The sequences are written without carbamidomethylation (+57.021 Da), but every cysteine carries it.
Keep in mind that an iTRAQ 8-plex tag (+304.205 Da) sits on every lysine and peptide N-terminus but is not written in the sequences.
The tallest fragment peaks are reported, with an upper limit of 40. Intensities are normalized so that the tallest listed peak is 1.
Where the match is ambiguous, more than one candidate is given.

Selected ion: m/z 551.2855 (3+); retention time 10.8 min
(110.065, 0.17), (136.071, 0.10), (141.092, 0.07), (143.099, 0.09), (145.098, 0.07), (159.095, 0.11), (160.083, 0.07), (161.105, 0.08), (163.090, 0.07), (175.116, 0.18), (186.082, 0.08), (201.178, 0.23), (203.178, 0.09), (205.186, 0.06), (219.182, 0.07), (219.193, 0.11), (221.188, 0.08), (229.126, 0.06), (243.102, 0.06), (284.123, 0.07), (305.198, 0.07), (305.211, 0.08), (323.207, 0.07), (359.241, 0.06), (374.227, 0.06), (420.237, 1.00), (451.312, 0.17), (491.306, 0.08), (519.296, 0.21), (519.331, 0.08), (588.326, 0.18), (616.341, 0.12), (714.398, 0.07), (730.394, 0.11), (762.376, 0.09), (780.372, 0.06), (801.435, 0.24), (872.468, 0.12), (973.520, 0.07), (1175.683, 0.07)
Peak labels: {"175.116": "y1", "229.126": "y2-NH3", "305.211": "intact tag", "359.241": "y3", "420.237": "b1", "491.306": "a2", "616.341": "y5", "730.394": "y6", "762.376": "b4-H2O", "780.372": "b4", "801.435": "y7", "872.468": "y8", "973.520": "y9"}
Assignment: DVCTAANQELAR
Estimated probability: 99%
Alternatives: none in contention
PTMs: only the fixed ones
Elemental formula: C60[13C]7H114N21[15N]O24S
Error: +2.7 ppm
Intensity explained: 46%
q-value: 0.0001
Precursor neutral mass: 1650.835 Da

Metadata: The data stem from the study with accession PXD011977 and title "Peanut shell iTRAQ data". In terms of species, the sample is from Arachis hypogaea. Sample details: run type: fraction series; material: shell; extract: high-pH reversed-phase peptide fraction; itraq channels: mixed treatment conditions. Proteins were proteolysed with trypsin. Which instrument? TripleTOF 5600.